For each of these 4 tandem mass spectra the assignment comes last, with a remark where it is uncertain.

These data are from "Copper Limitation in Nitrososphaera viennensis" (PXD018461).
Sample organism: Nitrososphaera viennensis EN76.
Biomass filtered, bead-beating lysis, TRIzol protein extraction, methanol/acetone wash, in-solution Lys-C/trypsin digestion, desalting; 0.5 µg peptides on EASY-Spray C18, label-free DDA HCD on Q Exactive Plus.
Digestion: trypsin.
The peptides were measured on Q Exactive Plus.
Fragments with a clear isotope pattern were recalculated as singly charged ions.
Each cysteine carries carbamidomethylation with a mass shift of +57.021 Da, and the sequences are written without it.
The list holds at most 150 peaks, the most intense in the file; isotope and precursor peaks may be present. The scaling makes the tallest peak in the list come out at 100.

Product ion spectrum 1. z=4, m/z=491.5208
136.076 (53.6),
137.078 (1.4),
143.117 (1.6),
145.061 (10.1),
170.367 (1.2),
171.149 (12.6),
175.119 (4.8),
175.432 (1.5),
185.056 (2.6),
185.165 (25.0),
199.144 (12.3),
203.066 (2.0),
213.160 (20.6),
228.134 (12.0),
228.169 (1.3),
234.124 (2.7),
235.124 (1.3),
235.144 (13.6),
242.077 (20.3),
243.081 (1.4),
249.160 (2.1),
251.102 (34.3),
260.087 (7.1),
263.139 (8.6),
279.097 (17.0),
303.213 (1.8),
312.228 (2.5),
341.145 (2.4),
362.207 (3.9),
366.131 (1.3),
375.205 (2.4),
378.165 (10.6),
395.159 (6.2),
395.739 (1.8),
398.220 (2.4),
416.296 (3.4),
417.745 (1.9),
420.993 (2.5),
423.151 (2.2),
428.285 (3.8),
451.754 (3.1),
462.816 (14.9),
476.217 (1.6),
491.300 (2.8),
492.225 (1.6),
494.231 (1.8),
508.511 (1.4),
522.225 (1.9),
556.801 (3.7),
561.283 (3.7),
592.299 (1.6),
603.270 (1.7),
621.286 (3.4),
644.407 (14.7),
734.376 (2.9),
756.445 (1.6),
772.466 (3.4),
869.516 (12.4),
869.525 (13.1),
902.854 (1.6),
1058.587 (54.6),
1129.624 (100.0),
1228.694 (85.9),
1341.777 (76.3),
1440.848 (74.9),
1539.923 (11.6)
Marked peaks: y1 +R at 175.119 | y5 at 561.283 | y8^2 +GRK at 451.754 | y10 +GV at 1058.587 | y11 +A at 1129.624 | y12 +V at 1228.694 | y13 +L at 1341.777 | y14 +V at 1440.848 | y15 +V at 1539.923 | b2 +GS at 145.061 | b3 +D at 260.087 | b4 +Y at 423.151 | b5 +V at 522.225 | b6 +V at 621.286 | b7 +L at 734.376 | y11-NH3^2 at 556.801 | b3-H2O at 242.077 | a4 at 395.159 | VV-CO internal at 171.149 | SD-H2O internal at 185.056 | VL-CO internal at 185.165 | VV internal at 199.144 | SD internal at 203.066 | VL internal at 213.160 | VAG internal at 228.134 | YV-CO internal at 235.144 | DY-CO internal at 251.102 | YV internal at 263.139 | DY internal at 279.097 | VVL internal at 312.228 | YVV internal at 362.207 | SDY internal at 366.131 | DYV internal at 378.165 | imm Y at 136.076 | imm Y M+1 at 137.078 | b3-H2O M+1 at 243.081
What it could be: {"GSDYVVLVAGVGRKPGMTR selected as M+1": "99%"}

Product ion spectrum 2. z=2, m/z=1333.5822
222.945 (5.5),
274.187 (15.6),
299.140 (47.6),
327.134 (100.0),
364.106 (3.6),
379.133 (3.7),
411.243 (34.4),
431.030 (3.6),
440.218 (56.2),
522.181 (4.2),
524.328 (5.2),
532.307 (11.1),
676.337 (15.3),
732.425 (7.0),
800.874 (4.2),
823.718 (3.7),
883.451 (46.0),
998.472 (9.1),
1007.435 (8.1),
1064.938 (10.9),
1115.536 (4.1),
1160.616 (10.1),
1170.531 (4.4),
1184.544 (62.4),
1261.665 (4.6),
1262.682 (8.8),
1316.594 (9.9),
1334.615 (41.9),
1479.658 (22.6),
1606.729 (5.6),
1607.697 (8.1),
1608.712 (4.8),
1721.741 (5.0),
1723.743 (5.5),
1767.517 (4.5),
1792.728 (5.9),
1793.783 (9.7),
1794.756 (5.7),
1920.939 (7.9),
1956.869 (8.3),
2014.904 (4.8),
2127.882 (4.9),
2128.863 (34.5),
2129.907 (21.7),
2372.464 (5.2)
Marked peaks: y2 +VR at 274.187 | y3 +H at 411.243 | y4 +L at 524.328 | y7 +NNM at 883.451 | y8 +D at 998.472 | y10 +GE at 1184.544 | y13 +QYM at 1606.729 | y14 +D at 1721.741 | y18 at 2127.882 | y20^2 +LV at 1170.531 | b2 +YY at 327.134 | b3 +L at 440.218 | a2 at 299.140
What it could be: {"YYLVN[Deamidated]GYADQYMGEDNNMLHVR": "60%", "YYLVNGYADQ[Deamidated]YMGEDNNMLHVR": "30%"}

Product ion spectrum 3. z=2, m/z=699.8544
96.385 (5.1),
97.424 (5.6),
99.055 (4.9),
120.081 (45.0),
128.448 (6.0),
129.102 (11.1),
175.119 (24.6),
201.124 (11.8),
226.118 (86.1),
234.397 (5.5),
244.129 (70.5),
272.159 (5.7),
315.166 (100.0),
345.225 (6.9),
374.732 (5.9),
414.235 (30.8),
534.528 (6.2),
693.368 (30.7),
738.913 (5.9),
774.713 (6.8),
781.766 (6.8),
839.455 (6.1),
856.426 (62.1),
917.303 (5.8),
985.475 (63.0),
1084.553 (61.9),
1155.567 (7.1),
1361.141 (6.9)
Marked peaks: y1 +R at 175.119 | y3 +GI at 345.225 | y6 +GQY at 693.368 | y7 +Y at 856.426 | y8 +E at 985.475 | y9 +V at 1084.553 | y10 +A at 1155.567 | b2 +[Carbamyl]-SI at 244.129 | b3 +A at 315.166 | b4 +V at 414.235 | b2-H2O at 226.118
What it could be: {"[Carbamyl]-SIAVEYGQYGIR": "90%"}

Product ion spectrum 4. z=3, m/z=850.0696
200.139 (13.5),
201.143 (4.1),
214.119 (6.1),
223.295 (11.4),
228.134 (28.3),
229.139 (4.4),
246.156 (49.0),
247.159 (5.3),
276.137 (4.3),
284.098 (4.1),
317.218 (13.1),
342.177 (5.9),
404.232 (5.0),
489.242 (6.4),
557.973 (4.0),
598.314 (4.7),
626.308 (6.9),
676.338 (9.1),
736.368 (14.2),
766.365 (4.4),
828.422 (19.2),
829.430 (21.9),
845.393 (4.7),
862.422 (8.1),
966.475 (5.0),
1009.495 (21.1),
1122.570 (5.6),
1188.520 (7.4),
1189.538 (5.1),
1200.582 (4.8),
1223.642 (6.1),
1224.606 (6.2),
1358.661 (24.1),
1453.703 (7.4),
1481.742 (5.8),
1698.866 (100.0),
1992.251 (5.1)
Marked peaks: y2 +K[Acetyl]K at 317.218 | y5 +NNM at 676.338 | y6 +W at 862.422 | y7 +F at 1009.495 | y8 +L at 1122.570 | y9 +T at 1223.642 | b3 +GAV at 228.134 | b4 +N at 342.177 | b5 +F at 489.242 | b6 +H at 626.308 | b12 at 1188.520 | y6-NH3 at 845.393 | a3 at 200.139 | a3 M+1 at 201.143 | b3 M+1 at 229.139
What it could be: {"GAVNFHGGGYNNHTLFWNNMK[Acetyl]K": "90%"}